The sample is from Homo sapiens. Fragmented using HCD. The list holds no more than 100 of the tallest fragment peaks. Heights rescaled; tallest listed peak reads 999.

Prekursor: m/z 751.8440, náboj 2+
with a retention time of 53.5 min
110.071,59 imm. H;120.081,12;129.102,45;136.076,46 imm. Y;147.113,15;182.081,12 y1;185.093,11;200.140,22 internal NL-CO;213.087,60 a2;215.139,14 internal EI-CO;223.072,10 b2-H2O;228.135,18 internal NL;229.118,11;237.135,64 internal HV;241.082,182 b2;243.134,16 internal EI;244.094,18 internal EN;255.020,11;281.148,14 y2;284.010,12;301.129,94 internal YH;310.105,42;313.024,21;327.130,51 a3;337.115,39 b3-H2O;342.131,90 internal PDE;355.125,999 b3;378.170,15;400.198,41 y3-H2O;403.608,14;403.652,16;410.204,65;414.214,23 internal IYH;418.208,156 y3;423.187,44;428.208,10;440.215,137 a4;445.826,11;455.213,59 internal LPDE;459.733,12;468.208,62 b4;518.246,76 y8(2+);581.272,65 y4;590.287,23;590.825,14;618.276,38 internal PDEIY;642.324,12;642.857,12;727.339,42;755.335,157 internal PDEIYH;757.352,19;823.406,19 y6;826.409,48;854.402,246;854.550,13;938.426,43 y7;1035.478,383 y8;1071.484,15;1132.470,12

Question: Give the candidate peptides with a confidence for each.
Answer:
  (-17.03)-QENLPDEIYHVY: high, 99%

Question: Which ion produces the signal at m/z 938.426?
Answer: Ion y7 is the peak at m/z 938.426: the last 7 residues (DEIYHVY), charge 1+.

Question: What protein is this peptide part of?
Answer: N-terminal Xaa-Pro-Lys N-methyltransferase 1 (NTMT1, Q9BV86), residues 207 to 218.

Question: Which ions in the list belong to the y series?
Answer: y1, y2, y3, y4, y6, y7 and y8.